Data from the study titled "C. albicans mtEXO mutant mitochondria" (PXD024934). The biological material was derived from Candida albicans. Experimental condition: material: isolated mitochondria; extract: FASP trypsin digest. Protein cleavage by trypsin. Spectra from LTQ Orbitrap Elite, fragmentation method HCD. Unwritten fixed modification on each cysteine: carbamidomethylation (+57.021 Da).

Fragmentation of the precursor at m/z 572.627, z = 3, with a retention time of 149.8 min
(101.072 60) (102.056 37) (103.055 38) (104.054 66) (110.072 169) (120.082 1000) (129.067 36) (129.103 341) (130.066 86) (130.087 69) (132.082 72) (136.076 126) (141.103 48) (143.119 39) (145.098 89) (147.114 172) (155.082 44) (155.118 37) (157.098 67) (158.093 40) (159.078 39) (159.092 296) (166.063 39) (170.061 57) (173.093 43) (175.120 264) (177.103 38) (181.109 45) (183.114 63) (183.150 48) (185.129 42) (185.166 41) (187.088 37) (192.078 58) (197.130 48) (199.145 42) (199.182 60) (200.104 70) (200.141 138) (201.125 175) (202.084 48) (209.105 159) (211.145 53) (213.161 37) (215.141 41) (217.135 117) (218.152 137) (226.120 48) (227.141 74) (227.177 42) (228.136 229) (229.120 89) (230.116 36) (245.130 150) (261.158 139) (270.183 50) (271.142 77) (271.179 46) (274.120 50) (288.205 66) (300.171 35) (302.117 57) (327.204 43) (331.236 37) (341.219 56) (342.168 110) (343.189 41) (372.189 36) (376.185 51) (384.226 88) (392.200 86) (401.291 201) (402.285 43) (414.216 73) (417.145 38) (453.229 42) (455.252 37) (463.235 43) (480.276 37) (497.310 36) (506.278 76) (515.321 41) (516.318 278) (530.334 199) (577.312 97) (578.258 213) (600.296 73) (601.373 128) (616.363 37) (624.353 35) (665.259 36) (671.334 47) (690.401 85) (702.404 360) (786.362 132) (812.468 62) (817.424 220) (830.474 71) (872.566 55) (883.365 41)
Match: AHPFFADIDWDLLR
Confidence: 99%
Other candidates: none
PTMs: none; Chemical formula: C82H114N20O21; Calculated monoisotopic mass: 1714.8467 Da; Explained intensity: 39%; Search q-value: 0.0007; Protein's organism: Candida albicans; Neutral mass: 1714.859 Da; Residues the ladder does not order: A1-H2, P3-F4
What each peak is: 110.072: imm. H, 120.082: imm. F, 158.093: y(1)-NH3, 159.092: imm. W, 175.120: y(1), 181.109: a(2), 209.105: b(2), 271.179: y(2)-NH3, 288.205: y(2), 343.189: y(5)-NH3²⁺, 392.200: internal-PFF, 401.291: y(3), 417.145: internal-DWD, 453.229: b(4), 463.235: internal-PFFA, 516.318: y(4), 600.296: b(5), 671.334: b(6), 702.404: y(5), 786.362: b(7), 817.424: y(6)
Likely interfering peptide: GVINIVSGFGATAGAAIAK (3+, m/z 572.99): 147.114: y(1), 157.098: b(2), 218.152: y(2), 270.183: b(3), 331.236: y(3), 384.226: b(4), 497.310: b(5), 530.334: y(6), 601.373: y(7), 830.474: y(10)